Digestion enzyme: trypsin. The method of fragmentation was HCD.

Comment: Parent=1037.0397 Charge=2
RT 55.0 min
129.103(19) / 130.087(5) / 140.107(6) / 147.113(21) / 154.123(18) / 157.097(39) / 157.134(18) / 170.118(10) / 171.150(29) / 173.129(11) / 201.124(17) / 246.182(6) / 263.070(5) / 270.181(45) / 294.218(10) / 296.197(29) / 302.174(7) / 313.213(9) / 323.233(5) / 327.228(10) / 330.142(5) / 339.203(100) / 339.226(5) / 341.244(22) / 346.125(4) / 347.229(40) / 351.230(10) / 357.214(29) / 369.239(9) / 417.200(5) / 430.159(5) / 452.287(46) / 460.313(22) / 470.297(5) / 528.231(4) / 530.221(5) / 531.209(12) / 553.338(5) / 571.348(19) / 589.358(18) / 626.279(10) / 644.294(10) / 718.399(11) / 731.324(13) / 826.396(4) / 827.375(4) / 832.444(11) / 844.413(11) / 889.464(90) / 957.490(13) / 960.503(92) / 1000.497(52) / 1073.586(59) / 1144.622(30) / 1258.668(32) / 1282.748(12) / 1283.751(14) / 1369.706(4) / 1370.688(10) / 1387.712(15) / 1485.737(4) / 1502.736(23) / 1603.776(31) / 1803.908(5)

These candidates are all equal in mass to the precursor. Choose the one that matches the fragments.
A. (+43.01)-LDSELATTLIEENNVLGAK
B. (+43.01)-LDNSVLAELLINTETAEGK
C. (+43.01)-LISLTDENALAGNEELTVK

C
Series b and y, matched ions: 2 for A, 2 for B and 22 for C.

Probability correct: 0.90
Explained peaks:
129.103,a1
130.087,y1-NH3
147.113,y1
157.097,b1
173.129,internal-IS-CO
201.124,internal-IS
246.182,y2
270.181,b2
302.174,internal-SLT
339.203,b3-H2O
346.125,internal-TDE
347.229,y3
357.214,b3
417.200,internal-SLTD
430.159,internal-DENA
452.287,b4-H2O
460.313,y4
470.297,b4
553.338,b5-H2O
571.348,b5
589.358,y5
718.399,y6
832.444,y7
889.464,y8
960.503,y9
1000.497,b9
1073.586,y10
1144.622,y11
1258.668,y12
1369.706,y13-H2O
1370.688,y13-NH3
1387.712,y13
1502.736,y14
1603.776,y15
1803.908,y17